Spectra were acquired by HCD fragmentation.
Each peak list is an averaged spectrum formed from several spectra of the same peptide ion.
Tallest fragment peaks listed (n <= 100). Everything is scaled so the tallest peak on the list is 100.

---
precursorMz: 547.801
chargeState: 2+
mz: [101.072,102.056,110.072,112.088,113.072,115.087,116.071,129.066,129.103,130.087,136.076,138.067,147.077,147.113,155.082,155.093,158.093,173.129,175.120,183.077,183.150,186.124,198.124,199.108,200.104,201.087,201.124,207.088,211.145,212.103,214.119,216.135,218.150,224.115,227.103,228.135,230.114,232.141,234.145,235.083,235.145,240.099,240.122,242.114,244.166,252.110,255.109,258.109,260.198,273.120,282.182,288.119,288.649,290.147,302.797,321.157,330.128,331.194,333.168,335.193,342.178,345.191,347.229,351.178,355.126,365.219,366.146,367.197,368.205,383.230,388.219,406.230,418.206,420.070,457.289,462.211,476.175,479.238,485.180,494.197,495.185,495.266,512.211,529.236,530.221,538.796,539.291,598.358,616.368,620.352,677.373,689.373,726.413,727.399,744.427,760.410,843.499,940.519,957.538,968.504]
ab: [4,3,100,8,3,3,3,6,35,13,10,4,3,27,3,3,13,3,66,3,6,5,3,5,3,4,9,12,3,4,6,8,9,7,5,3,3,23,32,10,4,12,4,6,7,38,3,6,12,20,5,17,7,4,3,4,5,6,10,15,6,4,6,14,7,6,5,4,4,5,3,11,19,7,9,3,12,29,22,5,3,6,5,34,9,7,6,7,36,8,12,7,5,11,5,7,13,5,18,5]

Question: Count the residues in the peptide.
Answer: Residues: 10.

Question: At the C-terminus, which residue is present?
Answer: K, that is, lysine.

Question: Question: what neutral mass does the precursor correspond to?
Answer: Multiplying (m/z − 1.00728) by 2 gives a neutral mass of 1093.587 Da.

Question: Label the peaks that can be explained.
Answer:
147.11	y1 +K
234.15	y2 +S
335.19	y3 +T
406.23	y4 +A
616.37	y6 +PL
744.43	y7 +Q
843.50	y8 +V
957.54	y9 +N
252.11	b2 +HN
351.18	b3 +V
479.24	b4 +Q
288.65	b5²⁺ +P
689.37	b6 +L
345.19	b6²⁺
760.41	b7 +A
129.10	y1-H2O
130.09	y1-NH3
216.14	y2-H2O
388.22	y4-H2O
598.36	y6-H2O
726.41	y7-H2O
727.40	y7-NH3
940.52	y9-NH3
235.08	b2-NH3
333.17	b3-H2O
462.21	b4-NH3
224.12	a2
538.80	precursor-H2O²⁺
539.29	precursor-NH3²⁺
183.15	int(PL-CO)
186.12	int(NV-CO)
211.15	int(PL)
214.12	int(NV)
228.14	int(VQ)
282.18	int(PLA)
342.18	int(NVQ)
383.23	int(PLAT)
101.07	Q immonium
110.07	H immonium
235.15	y2 13C

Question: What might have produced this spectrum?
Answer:
- HNVQPLATSK (confidence 99%)